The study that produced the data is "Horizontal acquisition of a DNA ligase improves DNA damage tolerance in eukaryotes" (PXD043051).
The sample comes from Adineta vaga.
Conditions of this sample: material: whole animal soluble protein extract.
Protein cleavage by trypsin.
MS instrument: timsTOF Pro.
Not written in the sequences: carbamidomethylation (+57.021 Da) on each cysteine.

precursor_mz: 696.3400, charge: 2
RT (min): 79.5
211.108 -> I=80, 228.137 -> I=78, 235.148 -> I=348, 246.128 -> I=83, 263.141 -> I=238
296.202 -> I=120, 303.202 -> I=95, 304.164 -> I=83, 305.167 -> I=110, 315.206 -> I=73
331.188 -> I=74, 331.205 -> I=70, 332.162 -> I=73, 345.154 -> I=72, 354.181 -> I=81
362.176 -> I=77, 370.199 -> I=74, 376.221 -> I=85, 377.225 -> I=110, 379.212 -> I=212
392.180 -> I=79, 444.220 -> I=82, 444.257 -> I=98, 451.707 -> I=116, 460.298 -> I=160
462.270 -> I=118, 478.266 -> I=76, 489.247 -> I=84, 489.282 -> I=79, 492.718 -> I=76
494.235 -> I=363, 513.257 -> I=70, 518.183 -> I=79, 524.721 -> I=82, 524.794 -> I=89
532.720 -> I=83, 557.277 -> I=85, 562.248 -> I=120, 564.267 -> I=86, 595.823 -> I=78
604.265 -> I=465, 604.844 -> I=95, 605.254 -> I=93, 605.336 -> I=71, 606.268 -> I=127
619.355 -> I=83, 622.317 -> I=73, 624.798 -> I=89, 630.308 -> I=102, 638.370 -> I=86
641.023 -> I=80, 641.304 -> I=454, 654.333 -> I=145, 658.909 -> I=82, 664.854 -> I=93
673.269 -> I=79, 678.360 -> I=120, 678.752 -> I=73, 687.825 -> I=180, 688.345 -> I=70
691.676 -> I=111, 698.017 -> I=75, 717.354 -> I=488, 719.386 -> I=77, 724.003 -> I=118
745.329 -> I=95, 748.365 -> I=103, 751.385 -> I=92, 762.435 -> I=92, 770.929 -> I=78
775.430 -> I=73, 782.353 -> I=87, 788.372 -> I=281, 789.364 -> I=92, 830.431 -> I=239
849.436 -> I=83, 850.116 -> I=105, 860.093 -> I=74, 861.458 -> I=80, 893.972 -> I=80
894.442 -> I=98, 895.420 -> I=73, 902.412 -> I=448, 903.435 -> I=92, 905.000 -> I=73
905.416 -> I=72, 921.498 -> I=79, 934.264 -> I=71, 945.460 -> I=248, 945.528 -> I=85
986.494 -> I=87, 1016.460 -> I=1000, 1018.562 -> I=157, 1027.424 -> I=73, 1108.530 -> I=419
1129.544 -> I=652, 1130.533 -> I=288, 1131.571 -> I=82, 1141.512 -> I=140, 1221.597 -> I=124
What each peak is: 379.212 (y3 +GFR); 494.235 (y4 +D); 641.304 (y5 +F); 788.372 (y6 +F); 902.412 (y7 +N); 451.707 (y7(2+)); 1016.460 (y8 +N); 1129.544 (y9 +L); 263.141 (b2 +YV); 376.221 (b3 +L); 751.385 (b6 +NNF); 362.176 (y3-NH3); 235.148 (a2); 687.825 (precursor-NH3(2+)); 489.247 (int. LNNF)
Interpretation: YVLNNFFDGFR (confident, 99%)
Mods: none; Chemical formula: C67H90N16O17; Calculated monoisotopic mass: 1390.6670 Da; Explained intensity: 33%; Bonds covered: 7 of 10; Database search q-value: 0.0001; Order not fixed by the main ion series: Y1-V2, G9-R11